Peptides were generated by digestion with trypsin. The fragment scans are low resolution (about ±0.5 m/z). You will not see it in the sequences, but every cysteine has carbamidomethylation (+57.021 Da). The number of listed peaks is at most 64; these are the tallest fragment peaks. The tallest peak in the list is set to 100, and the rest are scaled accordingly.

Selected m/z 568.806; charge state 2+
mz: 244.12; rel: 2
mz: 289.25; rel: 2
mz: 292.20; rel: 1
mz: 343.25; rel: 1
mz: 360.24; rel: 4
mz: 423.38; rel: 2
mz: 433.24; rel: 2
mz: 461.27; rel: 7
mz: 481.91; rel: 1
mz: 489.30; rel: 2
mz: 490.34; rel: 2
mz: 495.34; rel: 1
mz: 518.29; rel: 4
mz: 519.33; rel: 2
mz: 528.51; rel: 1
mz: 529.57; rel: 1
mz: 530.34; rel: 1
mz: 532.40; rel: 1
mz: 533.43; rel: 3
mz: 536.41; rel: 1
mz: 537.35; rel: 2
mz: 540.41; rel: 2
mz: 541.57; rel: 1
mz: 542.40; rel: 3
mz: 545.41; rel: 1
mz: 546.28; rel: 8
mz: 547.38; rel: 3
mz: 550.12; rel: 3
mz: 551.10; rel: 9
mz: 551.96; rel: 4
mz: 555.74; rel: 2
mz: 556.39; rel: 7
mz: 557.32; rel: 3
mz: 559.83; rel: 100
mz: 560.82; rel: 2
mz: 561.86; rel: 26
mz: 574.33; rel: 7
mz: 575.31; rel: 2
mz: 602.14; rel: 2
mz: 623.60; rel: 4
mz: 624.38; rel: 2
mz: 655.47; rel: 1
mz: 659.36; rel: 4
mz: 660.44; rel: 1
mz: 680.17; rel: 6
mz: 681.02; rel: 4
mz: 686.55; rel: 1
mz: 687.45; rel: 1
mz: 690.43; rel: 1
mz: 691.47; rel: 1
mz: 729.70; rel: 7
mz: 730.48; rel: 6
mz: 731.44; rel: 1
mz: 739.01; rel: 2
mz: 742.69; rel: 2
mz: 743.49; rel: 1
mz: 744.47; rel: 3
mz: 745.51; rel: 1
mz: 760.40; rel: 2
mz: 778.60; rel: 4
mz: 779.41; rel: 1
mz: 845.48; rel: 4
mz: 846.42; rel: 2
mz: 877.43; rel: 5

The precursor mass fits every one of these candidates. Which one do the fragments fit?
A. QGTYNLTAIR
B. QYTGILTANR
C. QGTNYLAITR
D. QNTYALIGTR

B.

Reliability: 99%
Fragment ions: y3 at 360.24, y4 at 461.27, b5-NH3 at 546.28, b5-NH3 isotope at 547.38, y5-H2O at 556.39, precursor-H2O^2+ at 559.83, y5 at 574.33, y5 isotope at 575.31, b6-NH3 at 659.36, b6-NH3 isotope at 660.44, y7 at 744.47, y7 isotope at 745.51, y8 at 845.48, y8 isotope at 846.42